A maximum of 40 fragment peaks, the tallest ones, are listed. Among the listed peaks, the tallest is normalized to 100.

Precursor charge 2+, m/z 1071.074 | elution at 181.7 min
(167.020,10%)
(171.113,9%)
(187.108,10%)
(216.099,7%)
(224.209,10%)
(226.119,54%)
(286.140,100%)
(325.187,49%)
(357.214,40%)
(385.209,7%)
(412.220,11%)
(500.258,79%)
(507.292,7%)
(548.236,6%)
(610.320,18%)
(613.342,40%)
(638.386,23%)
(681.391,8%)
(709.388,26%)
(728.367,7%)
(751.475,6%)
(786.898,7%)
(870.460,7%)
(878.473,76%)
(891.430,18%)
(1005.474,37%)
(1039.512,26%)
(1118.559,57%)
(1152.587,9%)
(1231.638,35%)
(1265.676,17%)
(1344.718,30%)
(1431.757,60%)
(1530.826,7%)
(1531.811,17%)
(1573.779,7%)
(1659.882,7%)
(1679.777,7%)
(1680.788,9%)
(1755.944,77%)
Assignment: GLDVPQVSLIINYDLPNNR as its M+1 isotope (very likely)
Modifications: none
Monoisotopic mass: 2139.1324 Da
Annotation:
(167.020,10%) = unknown
(171.113,9%) = b2
(187.108,10%) = int VS
(216.099,7%) = unknown
(224.209,10%) = unknown
(226.119,54%) = int PQ
(286.140,100%) = b3
(325.187,49%) = int VPQ
(357.214,40%) = a4
(385.209,7%) = b4
(412.220,11%) = int PQVS
(500.258,79%) = y4
(507.292,7%) = unknown
(548.236,6%) = unknown
(610.320,18%) = b6
(613.342,40%) = y5
(638.386,23%) = int PQVSLI
(681.391,8%) = a7
(709.388,26%) = b7
(728.367,7%) = y6
(751.475,6%) = unknown
(786.898,7%) = unknown
(870.460,7%) = unknown
(878.473,76%) = y15++
(891.430,18%) = y7
(1005.474,37%) = y8
(1039.512,26%) = unknown
(1118.559,57%) = y9
(1152.587,9%) = unknown
(1231.638,35%) = y10
(1265.676,17%) = unknown
(1344.718,30%) = y11
(1431.757,60%) = y12
(1530.826,7%) = y13
(1531.811,17%) = unknown
(1573.779,7%) = unknown
(1659.882,7%) = unknown
(1679.777,7%) = unknown
(1680.788,9%) = unknown
(1755.944,77%) = y15

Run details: Biological source: Homo sapiens. Conditions of this sample: material: cells; strain: 143B.TK- and its rho0 derivative (mixed); method: SILAC labelling, Q Exactive; silac mix: rho0 cells versus parental 143B.TK- cells. enzyme=trypsin. Frag. method: HCD.